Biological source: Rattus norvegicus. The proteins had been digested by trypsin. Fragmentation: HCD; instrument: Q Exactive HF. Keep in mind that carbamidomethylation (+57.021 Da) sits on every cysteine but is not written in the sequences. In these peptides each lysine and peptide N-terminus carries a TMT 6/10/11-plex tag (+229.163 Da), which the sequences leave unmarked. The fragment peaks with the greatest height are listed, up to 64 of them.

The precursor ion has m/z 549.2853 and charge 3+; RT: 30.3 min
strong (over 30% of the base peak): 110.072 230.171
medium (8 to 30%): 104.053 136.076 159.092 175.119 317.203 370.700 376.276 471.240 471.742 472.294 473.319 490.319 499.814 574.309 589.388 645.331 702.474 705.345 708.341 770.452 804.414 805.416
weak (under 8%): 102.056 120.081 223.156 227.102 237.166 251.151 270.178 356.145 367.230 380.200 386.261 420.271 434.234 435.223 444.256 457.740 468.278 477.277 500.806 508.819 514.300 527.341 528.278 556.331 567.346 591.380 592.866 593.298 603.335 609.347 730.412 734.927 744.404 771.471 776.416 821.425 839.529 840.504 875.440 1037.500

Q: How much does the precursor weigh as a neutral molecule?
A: 1644.834 Da; that is (m/z − 1.00728) times 3.

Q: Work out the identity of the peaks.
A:
  175.119 y1 +R
  472.294 y4 +PVT
  609.347 y5 +H
  317.203 b1 +S
  708.341 b4 +FED
  821.425 b5 +L
  1037.500 b7 +TD
  102.056 Imm-E
  110.072 Imm-H
  120.081 Imm-F
  230.171 intact tag

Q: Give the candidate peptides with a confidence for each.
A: SFEDLTDHPVTR
Probability correct: 99%
Probably co-isolated: SQEMVHLVNK [z=3] - y1 376.276, y2 490.319, y3 589.388, y4 702.474, b4 705.345, b5 804.414, y5 839.529